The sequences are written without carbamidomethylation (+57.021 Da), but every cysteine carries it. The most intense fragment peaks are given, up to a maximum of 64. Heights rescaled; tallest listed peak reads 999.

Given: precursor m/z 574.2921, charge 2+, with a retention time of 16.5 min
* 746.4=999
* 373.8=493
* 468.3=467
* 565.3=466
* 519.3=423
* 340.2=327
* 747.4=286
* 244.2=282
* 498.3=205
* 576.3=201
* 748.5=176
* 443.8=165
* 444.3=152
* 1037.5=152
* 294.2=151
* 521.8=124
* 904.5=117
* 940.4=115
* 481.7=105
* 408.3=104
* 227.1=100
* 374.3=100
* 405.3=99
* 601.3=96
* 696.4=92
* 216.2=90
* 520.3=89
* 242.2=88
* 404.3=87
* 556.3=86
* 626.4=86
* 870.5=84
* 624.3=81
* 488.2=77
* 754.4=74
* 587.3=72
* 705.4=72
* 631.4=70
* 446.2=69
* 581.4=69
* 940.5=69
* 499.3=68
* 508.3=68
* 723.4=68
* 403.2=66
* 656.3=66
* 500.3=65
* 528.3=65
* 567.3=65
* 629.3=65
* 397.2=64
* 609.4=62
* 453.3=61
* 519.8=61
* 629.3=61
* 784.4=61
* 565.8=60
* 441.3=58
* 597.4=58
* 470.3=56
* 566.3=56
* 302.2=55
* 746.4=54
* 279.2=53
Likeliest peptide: GWGTPEIKPY
Certainty: 95%
Modifications: none; Chemical formula: C55H78N12O15; Calculated monoisotopic mass: 1146.5710 Da; Precursor mass error: -1.1 ppm; Share of listed intensity explained: 35%; Backbone bonds with an ion: 3 of 9; From protein: Branched-chain-amino-acid aminotransferase, cytosolic (BAT2, P47176); Location: 48-57; Cleavage: one end was not made by the enzyme; Stretches of unproven order: G1-W2, G3-T4, P5-K8, P9-Y10
Marked peaks: 216.2 is a(2); 244.2 is b(2); 279.2 is y(2); 373.8 is y(6)(2+); 374.3 is a(4); 565.3 is precursor-H2O(2+); 631.4 is y(5)-H2O; 723.4 is b(7)-H2O; 746.4 is y(6); 747.4 is y(6) isotope; 904.5 is y(8)

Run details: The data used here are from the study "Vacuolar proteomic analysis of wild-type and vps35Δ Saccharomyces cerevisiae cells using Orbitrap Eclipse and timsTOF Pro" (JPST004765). organism=Saccharomyces cerevisiae. Vacuoles isolated from stationary-phase yeast cells; label-free LC-MS/MS acquired on Orbitrap Eclipse and timsTOF Pro for cross-validation. Cleaved with trypsin. Fragment masses are of low resolution, good to about 0.5 m/z.